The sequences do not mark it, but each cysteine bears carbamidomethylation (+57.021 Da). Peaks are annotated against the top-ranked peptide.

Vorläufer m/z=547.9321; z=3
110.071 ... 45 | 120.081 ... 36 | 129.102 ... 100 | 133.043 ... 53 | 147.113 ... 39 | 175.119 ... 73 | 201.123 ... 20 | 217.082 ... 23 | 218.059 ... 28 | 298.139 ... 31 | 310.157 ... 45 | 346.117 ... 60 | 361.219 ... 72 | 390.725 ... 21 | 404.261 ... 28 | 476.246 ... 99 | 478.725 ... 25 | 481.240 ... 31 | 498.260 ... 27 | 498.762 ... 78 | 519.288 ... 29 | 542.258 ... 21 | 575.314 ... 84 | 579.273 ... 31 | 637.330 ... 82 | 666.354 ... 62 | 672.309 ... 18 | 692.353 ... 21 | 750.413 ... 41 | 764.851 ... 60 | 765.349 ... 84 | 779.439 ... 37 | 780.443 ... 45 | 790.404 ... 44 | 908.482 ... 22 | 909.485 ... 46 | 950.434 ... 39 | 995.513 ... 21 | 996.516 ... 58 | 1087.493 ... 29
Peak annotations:
* 175.12 = y1
* 361.22 = y3
* 476.25 = y4
* 575.31 = y5
* 790.40 = y7
* 950.43 = y8
* 1087.49 = y9
* 764.85 = y11^2+
* 201.12 = b2
* 692.35 = b4
* 542.26 = p-NH3^3+
* 579.27 = int(SK[Biotin]H)
* 110.07 = imm H
* 133.04 = imm C(cam)
* 765.35 = y11^2+ iso1
Assignment: LSK[Biotin]HCSQVDSVR
ID confidence: strong
Modified residues: biotinylation on K3; Formula: C67H112N22O22S2; Precursor mass error: -1.1 ppm; Share of listed intensity explained: 43%; Bonds covered: 9 of 11; Residues the ladder does not order: S6-Q7, S10-V11

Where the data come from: Biological source: Homo sapiens. The study asks how cells balance plasma membrane budding and late endosome fusion in extracellular vesicle release, following up a CRISPRa screen that identified MARCKSL1 as a regulator of CD63 surface display. These runs are gel bands from TurboID proximity biotinylation pull-downs used to find MARCKSL1 interaction partners in human cells. The proteins had been digested by trypsin. Fragmentation mode: HCD.